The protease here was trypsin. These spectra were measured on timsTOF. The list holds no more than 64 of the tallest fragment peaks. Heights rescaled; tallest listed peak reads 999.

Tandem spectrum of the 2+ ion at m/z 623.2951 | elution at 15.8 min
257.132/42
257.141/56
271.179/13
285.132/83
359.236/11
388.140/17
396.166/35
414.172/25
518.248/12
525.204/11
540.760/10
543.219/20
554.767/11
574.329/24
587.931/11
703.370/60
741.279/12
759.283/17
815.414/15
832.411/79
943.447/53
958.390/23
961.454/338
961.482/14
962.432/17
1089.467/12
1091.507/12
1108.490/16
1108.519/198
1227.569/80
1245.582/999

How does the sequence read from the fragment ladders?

A precursor at m/z 623.2951 with charge 2+ means a neutral mass of 1244.576 Da.

y ions read from the C-terminal end; the starting point is water plus a proton (19.018):
y(n) 359.236: +340.218 = a gap (residues unknown)
y(n) 574.329: +215.093 = a gap consistent with N + T, or Q + S
y(n) 703.370: +129.041 = E
y(n) 832.411: +129.041 = E
y(n) 961.454: +129.043 = E
y(n) 1108.519: +147.065 = F
From the last y ion up to MH+: 137.06 = H

From the N-terminus, the b series, with one proton (1.007) as its origin:
b2 285.132: +284.125 = a gap consistent with F + H
b3 414.172: +129.040 = E
b4 543.219: +129.047 = E
b6 759.283: +216.064 = a gap consistent with D + T, or E + S
b8 958.390: +199.107 = a gap consistent with A + Q
(MH+ - H2O) less the final b ion: 269.18 = a gap consistent with L/I + R

From b 759.283, y 574.329 and the neutral mass: 87.02 = S
From b 759.283, y 359.236 and the neutral mass: 128.07 = Q
From b 958.390, y 359.236 and the neutral mass: 71.04 = A

So far the sequence reads HFEEESQA{269.18}, with masses in place of the unread parts.

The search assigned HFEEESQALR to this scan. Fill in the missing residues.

269.18: LR, 269.185 by calculation
The peptide's calculated mass is 1244.579 Da.

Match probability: 0.99
Labelled peaks:
  257.141 a2
  271.179 y2-NH3
  285.132 b2
  359.236 y3
  396.166 b3-H2O
  414.172 b3
  525.204 b4-H2O
  543.219 b4
  554.767 y9++
  574.329 y5
  703.370 y6
  741.279 b6-H2O
  759.283 b6
  832.411 y7
  943.447 y8-H2O
  958.390 b8
  961.454 y8
  1091.507 y9-NH3
  1108.519 y9
  1245.582 precursor